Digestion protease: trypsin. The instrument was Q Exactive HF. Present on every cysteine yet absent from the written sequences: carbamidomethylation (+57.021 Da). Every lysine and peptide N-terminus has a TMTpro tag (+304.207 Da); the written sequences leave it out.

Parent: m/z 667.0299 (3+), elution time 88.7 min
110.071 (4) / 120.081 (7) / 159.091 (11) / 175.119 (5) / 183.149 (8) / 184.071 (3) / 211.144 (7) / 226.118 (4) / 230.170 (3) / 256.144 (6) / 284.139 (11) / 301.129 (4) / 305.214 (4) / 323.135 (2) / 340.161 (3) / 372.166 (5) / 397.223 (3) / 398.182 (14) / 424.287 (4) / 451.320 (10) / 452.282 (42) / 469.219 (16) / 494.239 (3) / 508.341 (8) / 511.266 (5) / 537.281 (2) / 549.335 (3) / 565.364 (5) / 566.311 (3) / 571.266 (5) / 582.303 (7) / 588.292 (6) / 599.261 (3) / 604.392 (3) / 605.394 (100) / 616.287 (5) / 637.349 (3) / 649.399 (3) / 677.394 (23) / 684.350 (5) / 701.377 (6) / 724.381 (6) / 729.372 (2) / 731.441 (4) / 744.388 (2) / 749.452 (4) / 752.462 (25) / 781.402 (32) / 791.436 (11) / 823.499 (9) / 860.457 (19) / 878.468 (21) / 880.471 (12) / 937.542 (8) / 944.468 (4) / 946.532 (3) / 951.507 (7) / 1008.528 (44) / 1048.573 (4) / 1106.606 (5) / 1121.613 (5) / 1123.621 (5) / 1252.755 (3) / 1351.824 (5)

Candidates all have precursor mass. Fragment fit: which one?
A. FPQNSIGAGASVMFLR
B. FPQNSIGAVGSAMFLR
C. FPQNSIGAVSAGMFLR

It's B: FPQNSIGAVGSAMFLR. Compare the matched b and y ions: 12 for A, 15 for B and 13 for C.

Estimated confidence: 0.99
Fragment ions:
y1+	175.119
y4+	566.311
y5+	637.349
y6+	724.381
y7+	781.402
y8+	880.471
y9+	951.507
y10+	1008.528
y11+	1121.613
b1+	452.282
b2+	549.335
b3+	677.394
b4+	791.436
b5+	878.468
b7+	1048.573
b5-H2O+	860.457
a1+	424.287
a3+	649.399
int. PQ	226.118
int. PQN	340.161
immonium F	120.081
cleaved tag	305.214